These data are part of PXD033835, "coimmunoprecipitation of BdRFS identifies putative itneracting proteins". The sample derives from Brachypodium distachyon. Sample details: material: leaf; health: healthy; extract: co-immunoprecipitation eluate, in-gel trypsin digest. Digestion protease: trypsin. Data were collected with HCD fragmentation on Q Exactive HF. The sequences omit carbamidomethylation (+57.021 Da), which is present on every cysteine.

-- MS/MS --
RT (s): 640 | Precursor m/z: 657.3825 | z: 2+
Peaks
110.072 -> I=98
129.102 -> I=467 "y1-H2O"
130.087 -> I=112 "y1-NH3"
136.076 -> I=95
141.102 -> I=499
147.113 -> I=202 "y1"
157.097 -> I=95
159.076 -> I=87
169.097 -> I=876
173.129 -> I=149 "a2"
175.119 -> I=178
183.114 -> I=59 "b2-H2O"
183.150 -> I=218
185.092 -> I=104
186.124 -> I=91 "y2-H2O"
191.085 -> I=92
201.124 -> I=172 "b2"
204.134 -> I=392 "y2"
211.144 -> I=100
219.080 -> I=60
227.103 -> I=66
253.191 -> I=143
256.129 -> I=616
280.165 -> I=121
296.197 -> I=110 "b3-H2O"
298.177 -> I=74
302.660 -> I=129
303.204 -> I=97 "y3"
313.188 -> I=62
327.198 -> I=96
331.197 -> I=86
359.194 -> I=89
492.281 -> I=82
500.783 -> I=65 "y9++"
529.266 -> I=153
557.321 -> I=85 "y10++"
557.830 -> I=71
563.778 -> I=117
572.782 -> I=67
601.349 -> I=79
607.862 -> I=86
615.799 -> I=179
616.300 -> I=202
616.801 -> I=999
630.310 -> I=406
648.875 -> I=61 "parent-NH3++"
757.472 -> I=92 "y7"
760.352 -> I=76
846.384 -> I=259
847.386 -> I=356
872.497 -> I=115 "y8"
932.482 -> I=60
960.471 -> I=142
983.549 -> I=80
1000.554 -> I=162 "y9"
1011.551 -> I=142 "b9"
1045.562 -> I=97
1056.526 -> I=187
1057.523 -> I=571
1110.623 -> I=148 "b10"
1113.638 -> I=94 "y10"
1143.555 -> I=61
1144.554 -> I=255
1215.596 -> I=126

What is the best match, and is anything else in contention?
VTIQDGRQLVGK
Probability correct: 99%
Could also be: n/a

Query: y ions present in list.
y1, y2, y3, y7, y8, y9 and y10.

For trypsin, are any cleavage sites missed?
No cut occurred after R7, so the count is 1.

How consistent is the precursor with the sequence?
Calculated m/z 657.3804 implies an error of +3.2 ppm.

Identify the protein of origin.
Small nuclear ribonucleoprotein-associated protein (LOC106865937, A0A0Q3S6F6), residues 19 to 30.